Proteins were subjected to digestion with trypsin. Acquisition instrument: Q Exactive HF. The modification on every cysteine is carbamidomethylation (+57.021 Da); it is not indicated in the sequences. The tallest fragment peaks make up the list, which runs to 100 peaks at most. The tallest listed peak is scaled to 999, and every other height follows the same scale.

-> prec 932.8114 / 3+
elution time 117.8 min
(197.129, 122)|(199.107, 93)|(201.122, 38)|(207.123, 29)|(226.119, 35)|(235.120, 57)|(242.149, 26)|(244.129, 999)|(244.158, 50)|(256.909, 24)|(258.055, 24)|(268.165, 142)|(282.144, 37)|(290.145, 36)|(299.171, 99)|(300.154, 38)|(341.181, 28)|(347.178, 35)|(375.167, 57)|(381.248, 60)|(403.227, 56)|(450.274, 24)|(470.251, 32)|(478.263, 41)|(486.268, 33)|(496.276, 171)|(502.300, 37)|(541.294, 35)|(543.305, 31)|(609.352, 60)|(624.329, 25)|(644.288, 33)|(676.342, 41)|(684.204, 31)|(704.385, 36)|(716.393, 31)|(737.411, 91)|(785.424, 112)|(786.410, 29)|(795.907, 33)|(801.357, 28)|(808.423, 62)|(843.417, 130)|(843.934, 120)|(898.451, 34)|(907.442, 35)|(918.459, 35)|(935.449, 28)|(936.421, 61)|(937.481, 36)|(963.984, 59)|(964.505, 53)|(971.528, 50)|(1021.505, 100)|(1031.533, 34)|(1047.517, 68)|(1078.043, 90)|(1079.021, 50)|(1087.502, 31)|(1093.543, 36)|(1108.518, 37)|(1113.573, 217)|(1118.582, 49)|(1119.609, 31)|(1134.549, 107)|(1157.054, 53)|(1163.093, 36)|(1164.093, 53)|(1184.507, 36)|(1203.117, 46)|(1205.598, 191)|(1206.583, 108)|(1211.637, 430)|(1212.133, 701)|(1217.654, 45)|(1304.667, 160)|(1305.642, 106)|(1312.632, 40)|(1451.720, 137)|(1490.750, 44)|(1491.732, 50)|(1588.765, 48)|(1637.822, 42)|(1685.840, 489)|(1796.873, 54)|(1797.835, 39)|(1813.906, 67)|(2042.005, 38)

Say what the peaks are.
290.145 -> y2 +DR; 403.227 -> y3 +I; 502.300 -> y4 +V; 785.424 -> y6 +PW; 1047.517 -> y8 +DF; 1134.549 -> y9 +S; 1205.598 -> y10 +A; 1304.667 -> y11 +V; 1451.720 -> y12 +F; 1588.765 -> y13 +H; 1685.840 -> y14 +P; 843.417 -> y14^2+; 1813.906 -> y15 +Q; 907.442 -> y15^2+; 963.984 -> y16^2+ +I; 2042.005 -> y17 +D; 1021.505 -> y17^2+; 1078.043 -> y18^2+ +L; 1113.573 -> y19^2+ +A; 1163.093 -> y20^2+ +V; 1211.637 -> y21^2+ +P; 244.129 -> b3 +TAA; 375.167 -> b4 +M; 1796.873 -> y15-NH3; 898.451 -> y15-H2O^2+; 1203.117 -> y21-NH3^2+; 226.119 -> b3-H2O; 737.411 -> b8-H2O; 1093.543 -> b11-H2O; 197.129 -> int PV; 242.149 -> int IQ; 268.165 -> int PVA; 300.154 -> int ALD; 381.248 -> int PVAL; 496.276 -> int PVALD; 609.352 -> int PVALDI; 1212.133 -> y21^2+ isotope

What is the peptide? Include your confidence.
TAAMPVALDIQPHFVASDFPWVIDR
How sure: firm

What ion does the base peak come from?
m/z 244.129 = b3; the first 3 residues (TAA), charge 1+.

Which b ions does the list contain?
b3 and b4.

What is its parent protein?
Metal-dependent hydrolase (BATR1942_12510, A0ABN3ZBS9), residues 374 to 398.